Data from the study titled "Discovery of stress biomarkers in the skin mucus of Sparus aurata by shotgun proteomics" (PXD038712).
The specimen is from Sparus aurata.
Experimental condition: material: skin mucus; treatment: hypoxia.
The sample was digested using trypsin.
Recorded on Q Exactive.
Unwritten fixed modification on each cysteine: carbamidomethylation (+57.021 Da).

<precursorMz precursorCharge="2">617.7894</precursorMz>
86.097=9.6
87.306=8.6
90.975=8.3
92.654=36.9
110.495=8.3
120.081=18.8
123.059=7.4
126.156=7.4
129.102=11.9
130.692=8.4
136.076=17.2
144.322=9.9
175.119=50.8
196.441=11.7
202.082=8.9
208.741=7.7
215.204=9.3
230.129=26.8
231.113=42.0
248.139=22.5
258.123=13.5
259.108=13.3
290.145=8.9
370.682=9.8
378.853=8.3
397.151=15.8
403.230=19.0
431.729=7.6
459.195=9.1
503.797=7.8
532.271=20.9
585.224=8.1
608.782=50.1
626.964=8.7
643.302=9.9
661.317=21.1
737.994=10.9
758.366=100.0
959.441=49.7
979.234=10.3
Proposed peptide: QFSNPEEIDR
Confidence: secure, 99%
Runners-up: none close
Formula: C52H79N15O20 | Monoisotopic mass: 1233.5626 Da | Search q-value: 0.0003 | Protein: Pdgfa associated protein 1a (pdap1a, A0A671ULR3) | Protein positions: 15-24 | Protein's organism: Sparus aurata | Precursor neutral mass: 1233.564 Da | Residues whose order the peaks leave open: Q1-F2, S3-N4
Peak annotations:
* 758.366 = y6
* 175.119 = y1
* 608.782 = prec-H2O 2+
* 959.441 = y8
* 248.139 = a2
* 661.317 = y5
* 532.271 = y4
* 403.230 = y3
* 120.081 = immonium F
* 258.123 = b2-H2O
* 259.108 = b2-NH3
* 643.302 = y5-H2O
* 370.682 = y6-H2O 2+
* 86.097 = immonium L/I
* 459.195 = b4-H2O
* 290.145 = y2
* 202.082 = internal SN